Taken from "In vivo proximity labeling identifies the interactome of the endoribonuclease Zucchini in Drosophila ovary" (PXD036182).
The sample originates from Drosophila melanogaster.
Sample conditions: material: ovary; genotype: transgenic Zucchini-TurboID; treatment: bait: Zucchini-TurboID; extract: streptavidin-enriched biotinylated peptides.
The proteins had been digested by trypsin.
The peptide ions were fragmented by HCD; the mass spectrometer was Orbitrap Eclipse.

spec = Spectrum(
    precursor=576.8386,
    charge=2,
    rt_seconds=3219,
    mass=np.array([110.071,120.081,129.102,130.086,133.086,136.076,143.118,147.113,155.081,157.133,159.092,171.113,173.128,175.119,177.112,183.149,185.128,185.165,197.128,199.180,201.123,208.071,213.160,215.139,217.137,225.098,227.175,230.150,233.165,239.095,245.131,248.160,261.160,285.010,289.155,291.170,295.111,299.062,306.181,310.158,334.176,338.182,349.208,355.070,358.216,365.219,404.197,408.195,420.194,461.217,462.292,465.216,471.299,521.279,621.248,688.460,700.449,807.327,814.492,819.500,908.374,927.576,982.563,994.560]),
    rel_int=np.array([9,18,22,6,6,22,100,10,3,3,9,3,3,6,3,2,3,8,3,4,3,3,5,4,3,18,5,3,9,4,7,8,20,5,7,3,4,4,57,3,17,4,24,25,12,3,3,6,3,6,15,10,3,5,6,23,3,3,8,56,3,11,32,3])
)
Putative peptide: (+57.02)-LYMLLITTK
Estimated confidence: 85%
Monoisotopic mass: 1151.6624 Da
Source protein: Coatomer subunit delta (deltaCOP, Q9W555)
Taxon: Drosophila melanogaster
Observed mass: 1151.663 Da
Order taken from the database: none
Interpreted peaks: y1 (147.11); y2 (248.16); y3 (349.21); y4 (462.29); y6 (688.46); y7 (819.50); y8 (982.56); b1 (171.11); b2 (334.18); b3 (465.22); y1-H2O (129.10); y1-NH3 (130.09); y2-H2O (230.15); a1 (143.12); a2 (306.18); int IT-H2O (197.13); int LL-CO (199.18); int IT (215.14); int ML-CO (217.14); int LL (227.18); int ML (245.13); int YM (295.11); int MLL (358.22); int YML (408.20); int MLLI (471.30); int YMLL (521.28); Imm-Y (136.08)